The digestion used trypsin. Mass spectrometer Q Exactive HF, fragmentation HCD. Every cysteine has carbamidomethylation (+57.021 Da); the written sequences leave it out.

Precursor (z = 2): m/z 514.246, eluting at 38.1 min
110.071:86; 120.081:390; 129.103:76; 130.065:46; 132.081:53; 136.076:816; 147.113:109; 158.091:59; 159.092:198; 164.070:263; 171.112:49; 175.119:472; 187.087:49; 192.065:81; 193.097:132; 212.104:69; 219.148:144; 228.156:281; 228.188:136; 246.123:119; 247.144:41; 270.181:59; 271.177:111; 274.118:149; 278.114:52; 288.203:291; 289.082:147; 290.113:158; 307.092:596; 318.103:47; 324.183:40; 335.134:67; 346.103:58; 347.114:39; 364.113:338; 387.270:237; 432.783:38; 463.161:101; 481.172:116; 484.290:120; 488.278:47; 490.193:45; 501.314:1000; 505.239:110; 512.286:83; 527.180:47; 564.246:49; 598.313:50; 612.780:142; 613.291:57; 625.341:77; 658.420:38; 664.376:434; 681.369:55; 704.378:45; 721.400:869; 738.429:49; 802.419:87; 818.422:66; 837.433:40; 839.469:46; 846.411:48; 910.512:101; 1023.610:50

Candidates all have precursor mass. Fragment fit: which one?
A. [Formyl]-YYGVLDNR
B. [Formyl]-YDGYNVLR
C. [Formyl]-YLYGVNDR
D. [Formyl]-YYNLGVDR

Option: B; peptide: [Formyl]-YDGYNVLR. Matched b and y fragment ions: 2 for A, 10 for B, 2 for C and 2 for D.

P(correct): 90%
Fragment ions: 136.076 = Y immonium, 158.091 = y1-17, 164.070 = a1, 175.119 = y1, 192.065 = b1, 271.177 = y2-17, 278.114 = int. YN, 288.203 = y2, 289.082 = b2-18, 307.092 = b2, 324.183 = y5-17^2, 335.134 = int. GYN, 346.103 = b3-18, 364.113 = b3, 387.270 = y3, 484.290 = y4-17, 501.314 = y4, 505.239 = p-18^2, 527.180 = b4, 664.376 = y5, 704.378 = y6-17, 721.400 = y6, 818.422 = y7-18